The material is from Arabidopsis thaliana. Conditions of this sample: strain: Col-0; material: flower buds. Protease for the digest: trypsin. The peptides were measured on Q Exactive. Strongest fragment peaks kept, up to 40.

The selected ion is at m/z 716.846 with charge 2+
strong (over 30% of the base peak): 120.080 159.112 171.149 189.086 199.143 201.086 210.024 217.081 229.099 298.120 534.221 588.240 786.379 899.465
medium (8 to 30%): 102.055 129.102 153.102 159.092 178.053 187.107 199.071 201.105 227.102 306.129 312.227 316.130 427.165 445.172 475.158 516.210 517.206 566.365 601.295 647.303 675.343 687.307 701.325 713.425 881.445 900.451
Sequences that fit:
1. VVIADCGQLPMSEA	0.90
Matched intensity: 47% | Source protein: Photosynthetic NDH subunit of lumenal location 5, chloroplastic (PNSL5, Q9ASS6) | Protein positions: 246-259 | Precursor neutral mass: 1431.677 Da | Residues the ladder does not order: A4-C6, G7-Q8, P10-M11, S12-A14
Ion assignments:
- 102.055: imm E
- 171.149: a2
- 199.143: b2
- 201.086: y2-H2O
- 298.120: int PMS-H2O
- 306.129: y3
- 312.227: b3
- 316.130: int PMS
- 445.172: int PMSE
- 516.210: y5-H2O
- 534.221: y5
- 601.295: b6
- 647.303: y6
- 786.379: b8
- 881.445: b9-H2O
- 899.465: b9